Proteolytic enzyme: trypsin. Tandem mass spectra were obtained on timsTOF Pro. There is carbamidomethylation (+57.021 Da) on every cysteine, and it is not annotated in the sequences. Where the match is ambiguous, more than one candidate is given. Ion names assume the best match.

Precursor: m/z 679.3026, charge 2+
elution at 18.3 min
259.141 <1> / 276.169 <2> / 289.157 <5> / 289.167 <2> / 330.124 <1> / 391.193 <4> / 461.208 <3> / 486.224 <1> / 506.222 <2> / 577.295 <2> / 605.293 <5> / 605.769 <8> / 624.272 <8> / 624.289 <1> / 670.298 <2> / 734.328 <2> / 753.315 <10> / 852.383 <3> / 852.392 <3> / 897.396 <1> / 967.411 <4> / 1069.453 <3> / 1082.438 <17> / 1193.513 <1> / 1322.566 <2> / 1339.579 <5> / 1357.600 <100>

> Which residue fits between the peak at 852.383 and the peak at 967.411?
gap=115.028; residue=aspartate (D); residue mass=115.027

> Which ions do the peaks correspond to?
1357.60 [p+], 1082.44 [y9+], 753.32 [y6+], 624.27 [y5+], 605.77 [y10++], 605.29 [b5+], 289.16 [y2+], 967.41 [y8+], 391.19 [b3+], 1069.45 [b9+], 461.21 [y4+], 852.38 [y7+], 577.30 [a5+], 670.30 [p-H2O++], 276.17 [b2+], 734.33 [b6+], 506.22 [b4+], 897.40 [b7+], 259.14 [b2-NH3+], 1193.51 [y10-NH3+]

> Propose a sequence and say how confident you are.
- FKDDVQ(deam)YGDNR (confidence 99%)

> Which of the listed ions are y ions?
y2, y4, y5, y6, y7, y8, y9 and y10.